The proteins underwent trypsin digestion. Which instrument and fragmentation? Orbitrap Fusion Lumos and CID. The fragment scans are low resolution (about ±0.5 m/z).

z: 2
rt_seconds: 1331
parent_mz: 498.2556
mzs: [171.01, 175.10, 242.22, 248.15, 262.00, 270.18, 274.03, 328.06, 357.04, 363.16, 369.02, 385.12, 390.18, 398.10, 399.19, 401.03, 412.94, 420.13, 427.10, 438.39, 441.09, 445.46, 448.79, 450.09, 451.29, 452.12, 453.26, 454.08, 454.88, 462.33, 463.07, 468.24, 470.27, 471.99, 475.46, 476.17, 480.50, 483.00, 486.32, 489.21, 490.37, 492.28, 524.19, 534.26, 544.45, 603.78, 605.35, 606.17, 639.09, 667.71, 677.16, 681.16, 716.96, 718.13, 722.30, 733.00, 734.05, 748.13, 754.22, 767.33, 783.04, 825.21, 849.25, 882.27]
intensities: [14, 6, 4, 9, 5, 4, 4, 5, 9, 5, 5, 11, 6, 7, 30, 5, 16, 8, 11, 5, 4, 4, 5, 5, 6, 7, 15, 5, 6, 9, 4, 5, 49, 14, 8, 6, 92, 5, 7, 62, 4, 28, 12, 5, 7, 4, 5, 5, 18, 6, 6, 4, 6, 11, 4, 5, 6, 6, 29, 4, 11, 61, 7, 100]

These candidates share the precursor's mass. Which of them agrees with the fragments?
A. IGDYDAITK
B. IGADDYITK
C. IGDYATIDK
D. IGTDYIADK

IGADDYITK (B).

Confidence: 0.98
Assignments:
| m/z | ion |
|---|---|
| 171.01 | b2 |
| 248.15 | y2 |
| 357.04 | b4 |
| 412.94 | y7++ |
| 471.99 | b5 |
| 489.21 | prec-H2O++ |
| 524.19 | y4 |
| 639.09 | y5 |
| 748.13 | b7 |
| 754.22 | y6 |
| 825.21 | y7 |
| 849.25 | b8 |
| 882.27 | y8 |